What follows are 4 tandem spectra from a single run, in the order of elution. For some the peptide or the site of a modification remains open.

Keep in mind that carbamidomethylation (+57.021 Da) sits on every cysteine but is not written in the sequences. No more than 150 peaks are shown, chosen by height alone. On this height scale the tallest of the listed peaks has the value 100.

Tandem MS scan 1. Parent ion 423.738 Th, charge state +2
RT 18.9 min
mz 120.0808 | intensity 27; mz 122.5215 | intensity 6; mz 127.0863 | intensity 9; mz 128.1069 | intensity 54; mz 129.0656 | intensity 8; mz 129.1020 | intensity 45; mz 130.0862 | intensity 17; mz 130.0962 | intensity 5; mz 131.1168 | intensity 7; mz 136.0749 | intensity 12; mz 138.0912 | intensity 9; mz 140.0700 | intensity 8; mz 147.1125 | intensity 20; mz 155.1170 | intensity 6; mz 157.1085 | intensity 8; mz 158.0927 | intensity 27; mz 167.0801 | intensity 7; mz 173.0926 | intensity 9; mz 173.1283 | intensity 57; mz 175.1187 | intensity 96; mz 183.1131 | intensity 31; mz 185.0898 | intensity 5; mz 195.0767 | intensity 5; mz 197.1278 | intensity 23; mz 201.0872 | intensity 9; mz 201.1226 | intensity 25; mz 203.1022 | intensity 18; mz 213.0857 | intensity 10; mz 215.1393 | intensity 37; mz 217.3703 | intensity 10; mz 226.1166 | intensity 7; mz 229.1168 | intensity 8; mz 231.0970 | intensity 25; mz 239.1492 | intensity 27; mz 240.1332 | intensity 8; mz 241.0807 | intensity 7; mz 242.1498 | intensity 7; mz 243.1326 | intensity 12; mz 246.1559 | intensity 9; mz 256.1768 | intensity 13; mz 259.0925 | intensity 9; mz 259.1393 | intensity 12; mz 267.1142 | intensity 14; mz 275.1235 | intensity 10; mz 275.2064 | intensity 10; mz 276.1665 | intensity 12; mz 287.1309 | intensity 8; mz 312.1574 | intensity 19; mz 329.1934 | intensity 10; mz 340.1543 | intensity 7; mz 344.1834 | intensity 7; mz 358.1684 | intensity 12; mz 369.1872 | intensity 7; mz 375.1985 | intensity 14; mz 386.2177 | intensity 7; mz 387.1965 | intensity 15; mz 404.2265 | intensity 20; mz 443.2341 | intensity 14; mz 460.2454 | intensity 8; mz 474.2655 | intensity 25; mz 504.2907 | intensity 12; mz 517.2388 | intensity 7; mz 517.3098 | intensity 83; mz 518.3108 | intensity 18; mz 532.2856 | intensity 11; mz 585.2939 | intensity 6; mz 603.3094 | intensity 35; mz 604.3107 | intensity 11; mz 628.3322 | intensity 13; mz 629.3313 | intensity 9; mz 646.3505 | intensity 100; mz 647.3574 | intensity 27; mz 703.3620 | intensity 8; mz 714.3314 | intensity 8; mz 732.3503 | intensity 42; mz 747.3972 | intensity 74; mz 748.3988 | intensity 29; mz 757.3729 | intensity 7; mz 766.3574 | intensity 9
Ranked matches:
1) VTELQTR (almost certain)
Bond coverage: 6 of 6
Protein: Formate dehydrogenase iron-sulfur subunit (fdoH, B4F0S3)
Peaks accounted for: 175.1187 is y1, 276.1665 is y2, 404.2265 is y3, 517.3098 is y4, 646.3505 is y5, 747.3972 is y6, 201.1226 is b2, 157.1085 is y1-H2O, 158.0927 is y1-NH3, 259.1393 is y2-NH3, 386.2177 is y3-H2O, 387.1965 is y3-NH3, 183.1131 is b2-H2O, 312.1574 is b3-H2O, 173.1283 is a2, 203.1022 is internal-TE-CO, 213.0857 is internal-TE-H2O, 231.0970 is internal-TE, 242.1498 is internal-LQ, 344.1834 is internal-TEL, 518.3108 is y4 isotope, 647.3574 is y5 isotope, 748.3988 is y6 isotope
Probable second peptide in the scan: IEEVAER [z=2] - 243.1326 is b2, 375.1985 is y3, 474.2655 is y4, 603.3094 is y5, 732.3503 is y6

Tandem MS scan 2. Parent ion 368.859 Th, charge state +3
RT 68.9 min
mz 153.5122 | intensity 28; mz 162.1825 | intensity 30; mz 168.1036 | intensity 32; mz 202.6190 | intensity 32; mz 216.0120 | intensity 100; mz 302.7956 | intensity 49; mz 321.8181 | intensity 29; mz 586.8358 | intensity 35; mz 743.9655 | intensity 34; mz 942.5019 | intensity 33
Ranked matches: not identified

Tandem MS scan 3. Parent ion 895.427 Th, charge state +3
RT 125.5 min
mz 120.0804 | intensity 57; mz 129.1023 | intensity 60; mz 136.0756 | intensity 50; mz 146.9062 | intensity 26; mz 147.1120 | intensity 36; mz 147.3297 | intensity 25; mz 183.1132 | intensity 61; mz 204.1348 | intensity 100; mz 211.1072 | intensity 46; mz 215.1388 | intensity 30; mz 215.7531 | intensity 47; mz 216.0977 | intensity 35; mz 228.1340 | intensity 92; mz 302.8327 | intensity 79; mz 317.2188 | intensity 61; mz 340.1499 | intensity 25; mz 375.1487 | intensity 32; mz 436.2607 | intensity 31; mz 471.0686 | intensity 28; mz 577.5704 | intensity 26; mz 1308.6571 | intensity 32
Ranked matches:
1) LNETSTDNTSLAEHLSETNFYLGK (about even)
Peaks accounted for: 147.1120 is y1, 204.1348 is y2, 317.2188 is y3, 1308.6571 is y11, 228.1340 is b2, 129.1023 is y1-H2O, 211.1072 is b2-NH3, 340.1499 is b3-NH3, 216.0977 is internal-NT, 120.0804 is imm. F, 136.0756 is imm. Y

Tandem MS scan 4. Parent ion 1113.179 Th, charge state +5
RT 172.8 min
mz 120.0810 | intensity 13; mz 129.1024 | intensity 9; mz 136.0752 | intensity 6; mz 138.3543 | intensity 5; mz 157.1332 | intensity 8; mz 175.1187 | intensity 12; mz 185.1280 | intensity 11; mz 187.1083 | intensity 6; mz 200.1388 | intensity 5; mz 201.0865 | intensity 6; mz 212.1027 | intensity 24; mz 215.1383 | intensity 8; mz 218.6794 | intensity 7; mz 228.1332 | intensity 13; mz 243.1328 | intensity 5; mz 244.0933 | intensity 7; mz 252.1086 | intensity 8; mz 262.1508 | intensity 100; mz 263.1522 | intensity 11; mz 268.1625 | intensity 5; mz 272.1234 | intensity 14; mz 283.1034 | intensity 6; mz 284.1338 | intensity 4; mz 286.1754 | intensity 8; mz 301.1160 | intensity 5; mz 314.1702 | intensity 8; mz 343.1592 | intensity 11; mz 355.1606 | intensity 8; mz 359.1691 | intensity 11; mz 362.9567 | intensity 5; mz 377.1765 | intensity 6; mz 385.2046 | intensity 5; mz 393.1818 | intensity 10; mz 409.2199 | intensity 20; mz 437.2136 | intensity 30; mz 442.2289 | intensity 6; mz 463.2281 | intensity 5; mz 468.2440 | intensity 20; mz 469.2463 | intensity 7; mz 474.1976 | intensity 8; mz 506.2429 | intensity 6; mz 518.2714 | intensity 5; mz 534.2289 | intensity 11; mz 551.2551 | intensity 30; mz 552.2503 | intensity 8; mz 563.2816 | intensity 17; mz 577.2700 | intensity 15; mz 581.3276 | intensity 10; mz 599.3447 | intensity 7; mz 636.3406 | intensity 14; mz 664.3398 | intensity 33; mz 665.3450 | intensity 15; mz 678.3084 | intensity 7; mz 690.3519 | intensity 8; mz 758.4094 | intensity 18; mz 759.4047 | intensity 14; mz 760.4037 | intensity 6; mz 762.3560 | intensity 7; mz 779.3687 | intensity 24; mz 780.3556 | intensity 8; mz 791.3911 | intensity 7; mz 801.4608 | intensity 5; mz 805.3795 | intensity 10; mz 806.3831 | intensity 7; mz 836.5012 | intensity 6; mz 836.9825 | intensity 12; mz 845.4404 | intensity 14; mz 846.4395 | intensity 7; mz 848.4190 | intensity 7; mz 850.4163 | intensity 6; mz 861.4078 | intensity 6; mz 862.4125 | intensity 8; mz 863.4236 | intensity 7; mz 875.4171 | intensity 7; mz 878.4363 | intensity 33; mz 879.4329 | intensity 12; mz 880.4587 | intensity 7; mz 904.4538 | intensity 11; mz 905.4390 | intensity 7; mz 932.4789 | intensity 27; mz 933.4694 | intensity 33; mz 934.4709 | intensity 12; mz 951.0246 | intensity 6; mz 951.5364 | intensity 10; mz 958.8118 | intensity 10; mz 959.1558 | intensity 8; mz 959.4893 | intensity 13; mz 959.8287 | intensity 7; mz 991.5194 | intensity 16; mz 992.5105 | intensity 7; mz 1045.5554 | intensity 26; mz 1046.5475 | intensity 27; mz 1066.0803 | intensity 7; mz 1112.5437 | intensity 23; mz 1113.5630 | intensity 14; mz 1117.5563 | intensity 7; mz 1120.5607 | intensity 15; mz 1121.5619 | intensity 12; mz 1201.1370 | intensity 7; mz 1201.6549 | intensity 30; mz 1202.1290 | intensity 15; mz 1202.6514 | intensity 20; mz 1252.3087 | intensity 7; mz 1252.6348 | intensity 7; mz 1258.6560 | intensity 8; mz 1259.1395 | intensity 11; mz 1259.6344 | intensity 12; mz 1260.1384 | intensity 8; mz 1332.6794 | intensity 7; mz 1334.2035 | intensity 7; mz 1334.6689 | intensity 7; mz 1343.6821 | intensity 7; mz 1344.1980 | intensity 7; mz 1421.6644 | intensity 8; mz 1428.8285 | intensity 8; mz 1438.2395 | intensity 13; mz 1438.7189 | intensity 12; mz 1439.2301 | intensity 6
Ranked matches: unassigned

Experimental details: Species listed for the study: Candida albicans and Proteus mirabilis HI4320. Peptides were generated by digestion with trypsin. Acquisition instrument: Q Exactive HF.